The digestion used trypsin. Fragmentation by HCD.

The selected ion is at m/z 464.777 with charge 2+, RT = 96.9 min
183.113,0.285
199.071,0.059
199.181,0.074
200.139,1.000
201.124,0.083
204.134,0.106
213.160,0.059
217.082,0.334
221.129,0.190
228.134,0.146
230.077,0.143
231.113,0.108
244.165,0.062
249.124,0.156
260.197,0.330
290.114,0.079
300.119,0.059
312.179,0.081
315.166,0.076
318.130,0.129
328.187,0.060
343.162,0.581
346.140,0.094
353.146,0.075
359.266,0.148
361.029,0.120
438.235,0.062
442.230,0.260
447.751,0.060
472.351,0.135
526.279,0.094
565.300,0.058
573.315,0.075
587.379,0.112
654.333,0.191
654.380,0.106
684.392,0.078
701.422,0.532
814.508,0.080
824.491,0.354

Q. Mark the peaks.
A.
200.139: a2
343.162: internal LND
701.422: y6
260.197: y2
442.230: internal NDLV
359.266: y3
228.134: b2
472.351: y4
587.379: y5
814.508: y7
684.392: y6-NH3
328.187: internal DLV

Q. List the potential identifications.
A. NLNDLVIK (confidence 99%)

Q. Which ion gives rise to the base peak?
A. mz=200.139; ion=a2; description=the first 2 residues (NL), charge 1+, minus CO

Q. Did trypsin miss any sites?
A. Missed sites: 0.